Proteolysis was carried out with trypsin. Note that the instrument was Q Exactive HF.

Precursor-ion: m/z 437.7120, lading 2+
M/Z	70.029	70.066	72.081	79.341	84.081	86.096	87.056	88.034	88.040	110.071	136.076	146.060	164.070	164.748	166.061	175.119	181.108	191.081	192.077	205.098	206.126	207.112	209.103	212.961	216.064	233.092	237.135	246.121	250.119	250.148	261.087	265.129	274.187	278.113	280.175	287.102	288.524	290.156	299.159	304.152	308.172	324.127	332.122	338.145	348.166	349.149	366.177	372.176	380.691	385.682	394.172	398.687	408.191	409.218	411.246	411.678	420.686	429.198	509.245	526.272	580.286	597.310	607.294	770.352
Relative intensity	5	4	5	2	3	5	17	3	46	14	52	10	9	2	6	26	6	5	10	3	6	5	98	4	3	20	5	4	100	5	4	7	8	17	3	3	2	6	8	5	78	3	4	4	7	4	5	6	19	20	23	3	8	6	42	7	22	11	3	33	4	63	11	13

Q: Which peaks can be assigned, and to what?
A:
| m/z | ion |
|---|---|
| 175.119 | y1 +R |
| 274.187 | y2 +V |
| 411.246 | y3 +H |
| 526.272 | y4 +D |
| 597.310 | y5 +A |
| 299.159 | y5 2+ |
| 380.691 | y6 2+ +Y |
| 278.113 | b2 +NY |
| 349.149 | b3 +A |
| 509.245 | y4-NH3 |
| 580.286 | y5-NH3 |
| 290.156 | y5-H2O 2+ |
| 372.176 | y6-NH3 2+ |
| 261.087 | b2-NH3 |
| 332.122 | b3-NH3 |
| 87.056 | a1 |
| 250.119 | a2 |
| 429.198 | precursor-NH3 2+ |
| 237.135 | internal-HV |
| 324.127 | internal-ADH |
| 72.081 | Imm-V |
| 88.040 | Imm-D |
| 110.071 | Imm-H |
| 136.076 | Imm-Y |

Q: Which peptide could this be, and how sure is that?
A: NYADHVR
Certainty: secure

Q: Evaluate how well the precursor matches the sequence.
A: Computed m/z 437.7119, giving +0.2 ppm error.

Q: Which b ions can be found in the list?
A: b2 and b3.

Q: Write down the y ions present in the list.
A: y1, y2, y3, y4, y5 and y6.